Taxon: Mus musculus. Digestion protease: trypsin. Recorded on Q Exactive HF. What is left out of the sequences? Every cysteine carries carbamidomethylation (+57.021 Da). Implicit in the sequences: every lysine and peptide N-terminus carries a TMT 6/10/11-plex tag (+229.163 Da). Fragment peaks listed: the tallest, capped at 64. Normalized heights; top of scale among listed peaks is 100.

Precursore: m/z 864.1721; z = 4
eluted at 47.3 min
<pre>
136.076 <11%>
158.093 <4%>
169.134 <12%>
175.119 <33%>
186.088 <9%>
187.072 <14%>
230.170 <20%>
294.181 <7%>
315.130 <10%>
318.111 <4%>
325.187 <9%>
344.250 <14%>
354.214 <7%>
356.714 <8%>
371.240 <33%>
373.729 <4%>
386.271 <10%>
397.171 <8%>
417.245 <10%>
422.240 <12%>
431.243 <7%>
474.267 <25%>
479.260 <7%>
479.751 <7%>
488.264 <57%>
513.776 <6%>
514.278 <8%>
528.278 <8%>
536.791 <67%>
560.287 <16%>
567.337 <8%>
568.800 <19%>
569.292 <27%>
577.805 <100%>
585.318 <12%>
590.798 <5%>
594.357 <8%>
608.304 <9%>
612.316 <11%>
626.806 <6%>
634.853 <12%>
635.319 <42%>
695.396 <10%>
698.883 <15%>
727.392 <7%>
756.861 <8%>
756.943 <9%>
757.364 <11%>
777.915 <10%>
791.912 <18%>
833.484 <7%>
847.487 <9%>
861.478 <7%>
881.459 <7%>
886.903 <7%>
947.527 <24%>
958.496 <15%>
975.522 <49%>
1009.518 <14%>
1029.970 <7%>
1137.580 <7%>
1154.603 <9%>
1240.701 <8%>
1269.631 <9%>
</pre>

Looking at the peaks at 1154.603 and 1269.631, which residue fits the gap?
A residue mass of 115.027, that of asparagine (N) with deamidation, matches the observed gap of 115.028.

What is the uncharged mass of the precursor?
3452.659 Da, obtained as 4 × (m/z − 1.00728).

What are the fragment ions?
y11++ = 577.805; b7++ = 536.791; b6++ = 488.264; b6+ = 975.522; y12++ = 635.319; y1+ = 175.119; y3+ = 371.240; y11-NH3++ = 569.292; a6+ = 947.527; whole tag = 230.170; y11-H2O++ = 568.800; b12++ = 791.912; b10++ = 698.883; b6-NH3+ = 958.496; y10-NH3+ = 1009.518; internal-GE = 187.072; b9++ = 634.853; b5-H2O++ = 422.240; b8++ = 585.318; y15++ M+1 = 757.364; imm. Y = 136.076; b1+ = 386.271; y6-NH3+ = 695.396; internal-QGE = 315.130; internal-PVQ = 325.187; internal-QG = 186.088; y11+ = 1154.603; internal-PPVQGE = 608.304; y12+ = 1269.631; y6++ = 356.714; y15++ = 756.861; b7-NH3++ = 528.278; y5-NH3+ = 567.337; b3-NH3+ = 594.357; y10++ M+1 = 514.278; b11++ = 727.392; y17++ = 886.903; b5+ = 861.478; b6-NH3++ = 479.751; b6-H2O++ = 479.260; a5+ = 833.484; y11-NH3+ = 1137.580; internal-PPV = 294.181; y3-NH3+ = 354.214; b5++ = 431.243; y8-NH3+ = 881.459; y10++ = 513.776; y12-NH3++ = 626.806; internal-MEG = 318.111; y1-NH3+ = 158.093

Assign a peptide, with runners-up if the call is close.
RPQYSNPPVQGEVMEGADN[Deamidated]QGAGEQGRPVR, almost certain, 99%

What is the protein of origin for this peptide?
Y-box-binding protein 1 (Ybx1, P62960), residues 203 to 232.

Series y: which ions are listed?
y1, y3, y6, y10, y11, y12, y15 and y17.

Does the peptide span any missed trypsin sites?
There are none.

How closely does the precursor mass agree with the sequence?
The calculated m/z is 864.1746, so the error is -2.9 ppm.